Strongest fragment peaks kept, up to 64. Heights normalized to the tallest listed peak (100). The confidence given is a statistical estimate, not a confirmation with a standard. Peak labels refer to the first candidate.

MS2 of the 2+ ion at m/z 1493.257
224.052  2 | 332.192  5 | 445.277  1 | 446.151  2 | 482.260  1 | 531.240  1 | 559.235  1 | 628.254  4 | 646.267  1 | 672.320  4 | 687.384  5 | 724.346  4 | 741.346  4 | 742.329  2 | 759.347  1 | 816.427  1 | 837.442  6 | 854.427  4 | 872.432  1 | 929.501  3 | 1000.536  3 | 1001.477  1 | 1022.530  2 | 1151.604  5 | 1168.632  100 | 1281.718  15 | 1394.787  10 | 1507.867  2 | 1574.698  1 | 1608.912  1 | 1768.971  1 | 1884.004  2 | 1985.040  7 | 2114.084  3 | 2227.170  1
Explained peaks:
332.192 y3 +NAK
445.277 y4 +I
687.384 y6 +NQ
816.427 y7 +E
929.501 y8 +L
1000.536 y9 +A
1168.632 y11 +PA
1281.718 y12 +I
1394.787 y13 +L
1507.867 y14 +I
1608.912 y15 +T
1768.971 y16 +C[Carbamidomethyl]
1884.004 y17 +D
1985.040 y18 +T
2114.084 y19 +E
2227.170 y20 +L
531.240 b5
646.267 b6 +D
759.347 b7 +L
872.432 b8 +L
1001.477 b9 +E
1151.604 y11-NH3
628.254 b6-H2O
741.346 b7-H2O
742.329 b7-NH3
854.427 b8-H2O
1574.698 b14-NH3
446.151 int(SNED)
482.260 int(PAALE)
Interpretation: SISNEDLLETDC[Carbamidomethyl]TILIPAALENQINAK
ID confidence: near certain
Other candidates: none found
Elemental formula: C127H213N33O47S; Intensity explained: 91%; Backbone bonds with an ion: 18 of 26; Measured neutral mass: 2984.499 Da; Order not fixed by the main ion series: S1-E5, P17-A18, N22-Q23, N25-K27

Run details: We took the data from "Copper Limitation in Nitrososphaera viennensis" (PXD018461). The biological source of the sample is Nitrososphaera viennensis EN76. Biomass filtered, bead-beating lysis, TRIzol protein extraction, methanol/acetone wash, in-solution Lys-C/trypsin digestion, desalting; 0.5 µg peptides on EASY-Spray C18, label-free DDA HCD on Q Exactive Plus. Sample details: strain: EN76; material: cells; treatment: copper limitation (TETA chelator); time: 13 days; extract: TRIzol protein extract. The proteins were cleaved with trypsin. Spectra were acquired on Q Exactive Plus. Fragments with a clear isotope pattern were recalculated as singly charged ions.